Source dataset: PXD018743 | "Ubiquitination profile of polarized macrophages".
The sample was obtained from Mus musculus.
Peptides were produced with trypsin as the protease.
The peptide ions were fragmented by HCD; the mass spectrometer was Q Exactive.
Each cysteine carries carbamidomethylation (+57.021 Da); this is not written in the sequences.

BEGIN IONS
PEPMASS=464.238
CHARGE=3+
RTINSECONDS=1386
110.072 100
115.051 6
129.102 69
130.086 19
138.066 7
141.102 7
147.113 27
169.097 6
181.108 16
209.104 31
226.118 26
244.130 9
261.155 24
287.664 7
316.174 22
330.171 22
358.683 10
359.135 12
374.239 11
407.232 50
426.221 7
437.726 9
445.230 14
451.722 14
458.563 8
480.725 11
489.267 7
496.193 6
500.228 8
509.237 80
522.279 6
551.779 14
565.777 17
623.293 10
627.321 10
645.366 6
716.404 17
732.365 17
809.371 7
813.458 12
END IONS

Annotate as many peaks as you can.
110.072 imm. H, 509.237 b8++, 129.102 y1-H2O, 209.104 b2, 147.113 y1, 261.155 y2, 330.171 b5++, 130.086 y1-NH3, 565.777 b9++, 732.365 y6, 181.108 a2, 451.722 b7++, 359.135 internal GWD, 374.239 y3, 358.683 b6++, 627.321 y10++, 244.130 y2-NH3, 500.228 b8-H2O++, 458.563 parent-NH3+++, 489.267 y4, 496.193 internal HGWD, 522.279 b4

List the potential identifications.
HAAK[+114.0429]HGWDINK [0.99]

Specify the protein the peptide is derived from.
Interferon regulatory factor 1 (Irf1, P15314), residues 40 to 50.

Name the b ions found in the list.
b2, b4, b5, b6, b7, b8 and b9.